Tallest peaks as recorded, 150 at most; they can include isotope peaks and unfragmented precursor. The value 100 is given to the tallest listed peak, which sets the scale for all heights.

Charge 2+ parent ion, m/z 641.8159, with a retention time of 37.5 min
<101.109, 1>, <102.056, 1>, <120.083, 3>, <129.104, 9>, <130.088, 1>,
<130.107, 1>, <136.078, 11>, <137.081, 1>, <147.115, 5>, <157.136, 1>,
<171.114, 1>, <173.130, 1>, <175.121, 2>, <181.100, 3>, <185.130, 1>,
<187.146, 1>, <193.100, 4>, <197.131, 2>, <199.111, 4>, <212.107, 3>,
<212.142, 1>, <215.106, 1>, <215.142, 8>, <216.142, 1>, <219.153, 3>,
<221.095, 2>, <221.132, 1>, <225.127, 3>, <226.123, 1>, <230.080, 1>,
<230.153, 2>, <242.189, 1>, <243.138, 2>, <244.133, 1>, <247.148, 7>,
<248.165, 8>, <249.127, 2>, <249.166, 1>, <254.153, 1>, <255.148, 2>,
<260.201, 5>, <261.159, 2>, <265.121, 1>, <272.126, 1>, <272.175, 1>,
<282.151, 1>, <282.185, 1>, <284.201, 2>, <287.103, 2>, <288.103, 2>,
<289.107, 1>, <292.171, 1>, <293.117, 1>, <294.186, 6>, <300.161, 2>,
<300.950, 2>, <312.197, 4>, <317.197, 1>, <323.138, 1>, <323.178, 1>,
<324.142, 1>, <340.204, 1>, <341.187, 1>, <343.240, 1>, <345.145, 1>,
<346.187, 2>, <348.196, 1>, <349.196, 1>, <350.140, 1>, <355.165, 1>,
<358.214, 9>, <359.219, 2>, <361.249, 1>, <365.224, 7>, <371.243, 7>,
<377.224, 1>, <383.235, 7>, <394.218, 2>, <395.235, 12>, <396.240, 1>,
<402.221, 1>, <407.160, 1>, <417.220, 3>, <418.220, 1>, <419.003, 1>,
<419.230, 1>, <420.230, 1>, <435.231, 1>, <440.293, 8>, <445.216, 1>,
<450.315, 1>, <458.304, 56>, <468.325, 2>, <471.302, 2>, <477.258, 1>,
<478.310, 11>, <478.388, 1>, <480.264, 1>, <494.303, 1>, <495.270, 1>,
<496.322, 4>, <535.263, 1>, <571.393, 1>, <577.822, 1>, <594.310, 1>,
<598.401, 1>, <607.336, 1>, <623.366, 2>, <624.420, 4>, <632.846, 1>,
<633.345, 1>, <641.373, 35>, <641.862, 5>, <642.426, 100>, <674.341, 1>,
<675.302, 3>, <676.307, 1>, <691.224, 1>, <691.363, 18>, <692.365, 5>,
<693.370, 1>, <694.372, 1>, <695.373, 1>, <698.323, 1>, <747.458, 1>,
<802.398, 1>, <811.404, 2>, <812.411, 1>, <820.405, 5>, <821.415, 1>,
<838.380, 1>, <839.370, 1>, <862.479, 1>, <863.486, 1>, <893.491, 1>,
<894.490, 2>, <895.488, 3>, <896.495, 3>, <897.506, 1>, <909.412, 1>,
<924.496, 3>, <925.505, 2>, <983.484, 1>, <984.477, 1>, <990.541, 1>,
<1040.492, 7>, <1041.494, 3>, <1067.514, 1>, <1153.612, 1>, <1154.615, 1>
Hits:
- ELGYEPNYAAR 99%
Modifications: none; Chemical formula: C57H83N15O19; Monoisotopic mass: 1281.5990 Da; Intensity explained: 15%; Protein match: LacI family transcriptional regulator (BTBSAS_20211, A0A1D2KQB7); Residues: 42-52; Taxon: Brochothrix thermosphacta; Stretches of unproven order: E1-L2
Interpreted peaks: 175.121 y1, 317.197 y3, 480.264 y4, 594.310 y5, 691.363 y6, 346.187 y6++, 820.405 y7, 1040.492 y9, 243.138 b2, 300.161 b3, 674.341 y6-NH3, 802.398 y7-H2O, 225.127 b2-H2O, 282.151 b3-H2O, 445.216 b4-H2O, 102.056 a1, 215.142 a2, 136.078 Imm-Y, 137.081 Imm-Y M+1, 692.365 y6 M+1, 693.370 y6 M+2, 821.415 y7 M+1, 1041.494 y9 M+1
Probably mixed in: KYQDYILPNK, charge 2, m/z 641.35; its peaks: 147.115 y1, 261.159 y2, 292.171 b2, 358.214 y3, 420.230 b3, 471.302 y4, 698.323 b5, 811.404 b6, 862.479 y7, 924.496 b7, 990.541 y8, 1153.612 y9

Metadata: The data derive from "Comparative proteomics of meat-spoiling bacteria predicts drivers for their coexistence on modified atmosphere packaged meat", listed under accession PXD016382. Experimental condition: material: bacterial cells; medium: meat simulation medium; time: exponential growth phase. Protein cleavage by trypsin. Instrument: Q Exactive HF-X; fragmentation: HCD.